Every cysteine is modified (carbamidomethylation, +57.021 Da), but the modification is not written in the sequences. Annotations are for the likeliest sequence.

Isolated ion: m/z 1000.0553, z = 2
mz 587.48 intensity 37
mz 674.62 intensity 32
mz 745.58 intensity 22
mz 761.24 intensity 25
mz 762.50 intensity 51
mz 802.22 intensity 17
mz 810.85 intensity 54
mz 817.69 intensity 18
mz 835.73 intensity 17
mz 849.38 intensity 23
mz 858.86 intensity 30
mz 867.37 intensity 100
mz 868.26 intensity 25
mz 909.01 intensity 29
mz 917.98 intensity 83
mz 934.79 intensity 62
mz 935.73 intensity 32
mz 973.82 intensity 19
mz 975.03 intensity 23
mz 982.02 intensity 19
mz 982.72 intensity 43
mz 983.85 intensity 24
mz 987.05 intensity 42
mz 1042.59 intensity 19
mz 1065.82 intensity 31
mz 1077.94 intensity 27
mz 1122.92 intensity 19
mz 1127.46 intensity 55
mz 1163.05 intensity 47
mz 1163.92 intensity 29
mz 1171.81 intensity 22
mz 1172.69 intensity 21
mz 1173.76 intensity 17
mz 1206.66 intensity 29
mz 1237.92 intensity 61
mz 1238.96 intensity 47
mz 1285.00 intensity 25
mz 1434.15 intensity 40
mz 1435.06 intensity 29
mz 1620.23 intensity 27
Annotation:
b16^2 867.37
b17^2 917.98
b9 934.79
b12 1237.92
b15^2 810.85
y6 762.50
b12+i 1238.96
b14 1434.15
b9+i 935.73
y9 1065.82
b14+i 1435.06
b15 1620.23
y6-NH3 745.58
b11 1122.92
b8-H2O 817.69
b8 835.73
First choice: LNRPAVALVSTDPVWITF
Chance of being right: 0.85
Other contenders: none
Elemental formula: C94H147N23O25; Calculated mass: 1998.0938 Da; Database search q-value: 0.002; Protein: Uncharacterized protein (SELMODRAFT_127713, D8QX81); Position in protein: 59-76; Neutral mass: 1998.096 Da; Specificity: one end was not made by the enzyme; Order not fixed by the main ion series: L1-L8, S10-T11, P13-V14

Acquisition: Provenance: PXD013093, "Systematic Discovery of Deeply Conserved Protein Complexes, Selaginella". The sample was sourced from Selaginella moellendorffii. Sample conditions: run type: fraction series; material: green tissue; extract: native protein extract, size exclusion chromatography; fraction: SEC fraction 30. Enzyme used for proteolysis: trypsin. For these measurements the instrument was Orbitrap Fusion Lumos. Expect fragment mass errors of up to 0.5 m/z.